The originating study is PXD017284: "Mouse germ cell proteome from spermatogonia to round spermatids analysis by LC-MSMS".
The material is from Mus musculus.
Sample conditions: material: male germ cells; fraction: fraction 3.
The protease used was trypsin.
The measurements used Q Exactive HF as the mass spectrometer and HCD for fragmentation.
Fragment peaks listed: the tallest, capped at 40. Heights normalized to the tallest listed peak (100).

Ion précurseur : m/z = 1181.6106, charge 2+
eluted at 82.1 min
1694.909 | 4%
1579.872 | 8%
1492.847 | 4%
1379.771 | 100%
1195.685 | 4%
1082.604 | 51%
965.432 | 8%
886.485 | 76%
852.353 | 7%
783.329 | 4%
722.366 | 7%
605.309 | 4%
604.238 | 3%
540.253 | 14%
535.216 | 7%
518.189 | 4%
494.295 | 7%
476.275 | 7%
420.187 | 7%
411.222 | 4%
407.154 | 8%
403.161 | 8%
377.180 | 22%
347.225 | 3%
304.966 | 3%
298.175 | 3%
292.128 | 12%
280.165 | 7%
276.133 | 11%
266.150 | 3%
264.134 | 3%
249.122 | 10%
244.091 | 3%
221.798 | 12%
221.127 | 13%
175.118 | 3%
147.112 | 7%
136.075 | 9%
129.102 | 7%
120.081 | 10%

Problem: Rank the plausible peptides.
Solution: TFQYQDSLPSLPVPALEESLK, 99%

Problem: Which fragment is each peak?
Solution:
120.08	imm. F
129.10	y1-H2O
136.08	imm. Y
147.11	y1
221.13	a2
244.09	internal-QD
249.12	b2
264.13	internal-QY-CO
276.13	internal-FQ
280.17	internal-SLP-H2O
292.13	internal-QY
298.18	internal-SLP
347.23	y3
377.18	b3
407.15	internal-YQD
411.22	internal-PALE
420.19	internal-QYQ
476.28	y4
494.30	internal-PSLPV
535.22	internal-QYQD
605.31	y5
783.33	b6
852.35	b7-H2O
886.49	y8
965.43	b8-H2O
1082.60	y10
1195.69	y11
1379.77	y13
1492.85	y14
1579.87	y15
1694.91	y16

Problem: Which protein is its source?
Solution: Peroxisomal carnitine O-octanoyltransferase (Crot, Q9DC50), residues 13 to 33.

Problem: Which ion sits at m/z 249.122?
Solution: For m/z 249.122, the assignment is b2: the first 2 residues (TF), charge 1+.